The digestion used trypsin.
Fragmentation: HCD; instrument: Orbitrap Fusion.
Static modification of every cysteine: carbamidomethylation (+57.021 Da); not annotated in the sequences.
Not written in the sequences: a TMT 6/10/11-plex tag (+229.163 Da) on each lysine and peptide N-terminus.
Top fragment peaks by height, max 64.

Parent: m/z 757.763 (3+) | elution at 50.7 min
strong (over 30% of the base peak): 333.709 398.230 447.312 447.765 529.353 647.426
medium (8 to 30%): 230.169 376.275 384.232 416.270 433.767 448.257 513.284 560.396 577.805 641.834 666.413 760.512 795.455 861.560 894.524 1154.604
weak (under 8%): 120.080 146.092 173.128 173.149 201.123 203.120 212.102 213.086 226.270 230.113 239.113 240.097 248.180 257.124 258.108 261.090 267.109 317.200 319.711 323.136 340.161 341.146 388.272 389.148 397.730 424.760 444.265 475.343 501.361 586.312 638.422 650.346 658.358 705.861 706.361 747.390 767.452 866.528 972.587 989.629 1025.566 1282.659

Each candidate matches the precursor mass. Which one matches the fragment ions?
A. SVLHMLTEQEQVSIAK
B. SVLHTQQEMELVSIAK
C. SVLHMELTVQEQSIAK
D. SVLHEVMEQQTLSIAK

The answer is D, SVLHEVMEQQTLSIAK.

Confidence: 0.99
Peaks accounted for: 376.28: y1, 447.31: y2, 560.40: y3, 647.43: y4, 760.51: y5, 861.56: y6, 317.20: b1, 416.27: b2, 529.35: b3, 666.41: b4, 333.71: b4 2+, 795.46: b5, 398.23: b5 2+, 894.52: b6, 447.77: b6 2+, 1025.57: b7, 513.28: b7 2+, 1154.60: b8, 577.81: b8 2+, 1282.66: b9, 641.83: b9 2+, 705.86: b10 2+, 972.59: y7-NH3, 388.27: a2, 501.36: a3, 866.53: a6, 173.13: int. LS-CO, 201.12: int. LS, 212.10: int. QT-H2O, 230.11: int. QT, 239.11: int. HE-CO, 240.10: int. EQ-H2O, 257.12: int. QQ, 258.11: int. EQ, 261.09: int. ME, 267.11: int. HE, 389.15: int. MEQ, 230.17: cleaved tag, 706.36: b10 2+ isotope